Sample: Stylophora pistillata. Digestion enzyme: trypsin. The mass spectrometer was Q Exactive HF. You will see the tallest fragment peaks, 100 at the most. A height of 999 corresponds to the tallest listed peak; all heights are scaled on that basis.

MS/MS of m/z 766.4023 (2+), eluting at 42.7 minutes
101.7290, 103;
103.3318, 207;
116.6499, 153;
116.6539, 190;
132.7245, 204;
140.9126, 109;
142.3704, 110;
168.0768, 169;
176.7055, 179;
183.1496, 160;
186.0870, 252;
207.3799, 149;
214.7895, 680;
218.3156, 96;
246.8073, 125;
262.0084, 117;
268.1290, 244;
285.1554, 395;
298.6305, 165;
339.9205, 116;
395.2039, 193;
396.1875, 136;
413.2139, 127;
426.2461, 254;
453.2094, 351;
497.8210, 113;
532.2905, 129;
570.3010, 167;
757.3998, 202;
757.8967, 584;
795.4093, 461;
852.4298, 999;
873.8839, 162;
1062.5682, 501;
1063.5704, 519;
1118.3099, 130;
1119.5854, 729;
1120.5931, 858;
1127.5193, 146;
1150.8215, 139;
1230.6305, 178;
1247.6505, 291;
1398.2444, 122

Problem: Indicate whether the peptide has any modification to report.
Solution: The answer is no.

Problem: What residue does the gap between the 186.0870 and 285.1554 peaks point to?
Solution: Difference 99.0684, in line with valine (V) (residue mass 99.0684).

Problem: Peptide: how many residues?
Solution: It has 16 residues.

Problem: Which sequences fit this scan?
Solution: QGVQGPIGPQGSPGPR
Estimated probability: 99%

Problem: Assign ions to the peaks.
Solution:
* 852.4298 = y9
* 1120.5931 = y12 13C
* 1119.5854 = y12
* 1063.5704 = y11 13C
* 1062.5682 = y11
* 795.4093 = y8
* 285.1554 = b3
* 453.2094 = b5-NH3
* 1247.6505 = y13
* 426.2461 = y4
* 186.0870 = b2
* 268.1290 = b3-NH3
* 757.3998 = p-H2O(2+)
* 395.2039 = b4-H2O
* 1230.6305 = y13-NH3
* 168.0768 = b2-H2O
* 570.3010 = y6
* 396.1875 = b4-NH3
* 413.2139 = b4

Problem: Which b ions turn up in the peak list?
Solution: b2, b3 and b4.